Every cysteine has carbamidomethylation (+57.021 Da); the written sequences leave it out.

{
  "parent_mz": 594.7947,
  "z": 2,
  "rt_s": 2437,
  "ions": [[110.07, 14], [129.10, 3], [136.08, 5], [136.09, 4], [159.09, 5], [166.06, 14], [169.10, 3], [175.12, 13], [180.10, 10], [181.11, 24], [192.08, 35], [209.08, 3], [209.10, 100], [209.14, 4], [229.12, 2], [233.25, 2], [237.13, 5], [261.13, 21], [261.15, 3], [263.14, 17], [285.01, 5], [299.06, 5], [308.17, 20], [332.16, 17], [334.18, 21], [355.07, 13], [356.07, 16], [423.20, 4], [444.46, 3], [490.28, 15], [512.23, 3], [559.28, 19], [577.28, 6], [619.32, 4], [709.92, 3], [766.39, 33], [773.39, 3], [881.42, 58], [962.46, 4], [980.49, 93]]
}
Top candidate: AHVDFEAMLR - confident
Modified residues: none
Mass error: -0.7 ppm
Backbone bonds with an ion: 7 of 9
Species: Homo sapiens
Observed mass: 1187.575 Da
Order taken from the database: A7-L9
What each peak is:
110.07  imm(H)
175.12  y(1)
181.11  a(2)
209.10  b(2)
237.13  int HV
308.17  b(3)
423.20  b(4)
490.28  y(4)
559.28  y(9)(2+)
619.32  y(5)
766.39  y(6)
881.42  y(7)
962.46  y(8)-H2O
980.49  y(8)

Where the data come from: The sample is from Homo sapiens. Note that fragmentation was by HCD.